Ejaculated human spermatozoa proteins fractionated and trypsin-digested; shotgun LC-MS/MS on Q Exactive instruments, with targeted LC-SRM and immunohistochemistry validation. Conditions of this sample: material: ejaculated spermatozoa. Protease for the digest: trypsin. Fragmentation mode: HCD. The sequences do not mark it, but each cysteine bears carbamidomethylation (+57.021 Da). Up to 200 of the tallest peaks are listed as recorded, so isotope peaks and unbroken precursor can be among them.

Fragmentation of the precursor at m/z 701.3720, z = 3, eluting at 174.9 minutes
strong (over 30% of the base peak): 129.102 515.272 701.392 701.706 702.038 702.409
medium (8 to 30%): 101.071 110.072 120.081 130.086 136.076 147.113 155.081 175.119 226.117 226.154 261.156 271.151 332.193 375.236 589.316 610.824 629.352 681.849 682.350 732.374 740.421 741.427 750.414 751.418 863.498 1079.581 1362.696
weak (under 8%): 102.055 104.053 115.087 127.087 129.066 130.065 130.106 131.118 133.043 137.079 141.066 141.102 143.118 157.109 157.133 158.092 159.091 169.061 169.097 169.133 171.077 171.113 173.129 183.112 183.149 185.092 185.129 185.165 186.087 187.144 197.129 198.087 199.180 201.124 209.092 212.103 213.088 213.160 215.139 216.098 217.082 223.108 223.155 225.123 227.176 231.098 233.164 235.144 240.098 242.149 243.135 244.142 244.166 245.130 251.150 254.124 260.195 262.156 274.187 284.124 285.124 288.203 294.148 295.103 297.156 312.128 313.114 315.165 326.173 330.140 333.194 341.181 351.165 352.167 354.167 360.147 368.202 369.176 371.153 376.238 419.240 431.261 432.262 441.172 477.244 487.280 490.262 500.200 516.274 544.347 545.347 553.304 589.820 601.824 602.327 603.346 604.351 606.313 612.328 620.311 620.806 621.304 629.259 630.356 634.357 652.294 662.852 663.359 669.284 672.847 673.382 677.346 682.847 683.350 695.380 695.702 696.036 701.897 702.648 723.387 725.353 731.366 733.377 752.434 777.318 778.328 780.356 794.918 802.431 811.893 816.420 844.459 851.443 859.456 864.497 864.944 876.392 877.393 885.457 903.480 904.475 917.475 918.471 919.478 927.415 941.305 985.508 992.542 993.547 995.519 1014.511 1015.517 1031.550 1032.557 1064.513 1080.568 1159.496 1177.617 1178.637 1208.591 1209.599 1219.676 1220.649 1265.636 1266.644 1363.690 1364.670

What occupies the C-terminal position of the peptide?
That is arginine (R).

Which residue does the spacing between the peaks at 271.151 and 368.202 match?
The residue matching the gap of 97.051 is proline (P), residue mass 97.053.

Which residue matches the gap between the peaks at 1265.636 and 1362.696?
Subtraction gives 97.060, which matches the residue mass of proline (P) (97.053).

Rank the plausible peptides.
  RNPFPKPGESEIFIDSIR (confidence 99%)

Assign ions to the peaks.
Imm-E: 102.055
Imm-F: 120.081
y1-H2O+: 157.109
y1-NH3+: 158.092
y1+: 175.119
b2-NH3+: 254.124
b2+: 271.151
internal PGE: 284.124
internal PGE iso1: 285.124
y2+: 288.203
b3+: 368.202
y3+: 375.236
y3+ iso1: 376.238
b7++: 419.240
a4+: 487.280
y4+: 490.262
internal PGESE: 500.200
b4+: 515.272
b4+ iso1: 516.274
y5+: 603.346
y5+ iso1: 604.351
b5+: 612.328
b11++: 620.311
y12-H2O++: 672.847
y12++: 681.849
y12++ iso1: 682.350
y12++ iso2: 682.847
y12++ iso3: 683.350
precursor-NH3+++: 695.702
precursor-NH3+++ iso1: 696.036
b6-NH3+: 723.387
b6+: 740.421
b6+ iso1: 741.427
y6+: 750.414
y6+ iso1: 751.418
y7+: 863.498
y7+ iso1: 864.497
y8+: 992.542
y8+ iso1: 993.547
y9+: 1079.581
y11+: 1265.636
y11+ iso1: 1266.644
y12+: 1362.696
y12+ iso1: 1363.690

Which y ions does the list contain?
y1, y2, y3, y4, y5, y6, y7, y8, y9, y11 and y12.